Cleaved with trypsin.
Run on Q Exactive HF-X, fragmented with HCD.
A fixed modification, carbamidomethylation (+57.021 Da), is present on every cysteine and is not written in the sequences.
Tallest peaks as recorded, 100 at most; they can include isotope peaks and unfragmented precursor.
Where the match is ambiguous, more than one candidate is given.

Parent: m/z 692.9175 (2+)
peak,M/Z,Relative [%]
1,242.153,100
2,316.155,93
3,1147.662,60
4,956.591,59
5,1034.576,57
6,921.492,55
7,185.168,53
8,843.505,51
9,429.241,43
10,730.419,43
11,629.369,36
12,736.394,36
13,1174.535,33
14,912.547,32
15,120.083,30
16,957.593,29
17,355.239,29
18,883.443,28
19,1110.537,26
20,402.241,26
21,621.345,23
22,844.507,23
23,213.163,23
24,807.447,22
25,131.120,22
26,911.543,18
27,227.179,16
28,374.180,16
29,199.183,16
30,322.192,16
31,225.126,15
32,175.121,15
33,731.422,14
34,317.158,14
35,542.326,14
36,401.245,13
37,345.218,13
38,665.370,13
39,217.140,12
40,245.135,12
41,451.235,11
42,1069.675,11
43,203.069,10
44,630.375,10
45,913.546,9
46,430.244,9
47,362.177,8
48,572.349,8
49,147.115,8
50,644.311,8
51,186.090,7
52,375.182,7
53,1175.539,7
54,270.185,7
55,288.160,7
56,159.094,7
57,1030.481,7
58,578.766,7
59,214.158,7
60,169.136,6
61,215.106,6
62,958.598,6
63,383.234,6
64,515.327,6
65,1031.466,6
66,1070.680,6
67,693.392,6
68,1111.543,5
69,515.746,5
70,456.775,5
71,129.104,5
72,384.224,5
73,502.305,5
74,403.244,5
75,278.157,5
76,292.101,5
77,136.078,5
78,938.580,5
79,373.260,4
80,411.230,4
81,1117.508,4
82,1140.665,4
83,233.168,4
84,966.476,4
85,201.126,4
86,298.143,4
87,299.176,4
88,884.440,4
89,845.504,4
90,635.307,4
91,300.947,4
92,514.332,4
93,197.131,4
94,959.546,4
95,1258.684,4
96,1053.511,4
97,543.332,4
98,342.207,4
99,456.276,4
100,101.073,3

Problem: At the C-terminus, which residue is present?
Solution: That is lysine (K).

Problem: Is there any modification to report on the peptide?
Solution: Negative.

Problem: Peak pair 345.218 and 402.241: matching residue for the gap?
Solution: The step is 57.023; glycine (G) has residue mass 57.021 and matches it.

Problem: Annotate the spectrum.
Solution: 147.115 y1+ +K, 345.218 y3+ +PT, 402.241 y4+ +G, 515.327 y5+ +L, 572.349 y6+ +G, 629.369 y7+ +G, 730.419 y8+ +T, 843.505 y9+ +L, 956.591 y10+ +I, 1069.675 y11+ +I, 203.069 b2+ +SD, 316.155 b3+ +L, 429.241 b4+ +I, 542.326 b5+ +I, 129.104 y1-H2O+, 938.580 y10-H2O+, 298.143 b3-H2O+, 411.230 b4-H2O+, 288.160 a3+, 401.245 a4+, 514.332 a5+, 342.207 internal DLI, 317.158 b3+ 13C, 403.244 y4+ 13C, 430.244 b4+ 13C, 543.332 b5+ 13C, 630.375 y7+ 13C, 731.422 y8+ 13C, 844.507 y9+ 13C, 845.504 y9+ 13C2, 957.593 y10+ 13C, 958.598 y10+ 13C2, 1070.680 y11+ 13C

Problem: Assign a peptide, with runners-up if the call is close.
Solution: SDLIILTGGLGPTK
Estimated probability: 99%
Probable co-eluting peptide: VLGSM[Oxidation]FDGIEFR/2 at m/z 693.85, with 175.121 y1+, 213.163 b2+, 270.185 b3+, 322.192 y2+, 451.235 y3+, 621.345 y5+, 883.443 y7+, 1030.481 y8+, 1117.508 y9+, 1174.535 y10+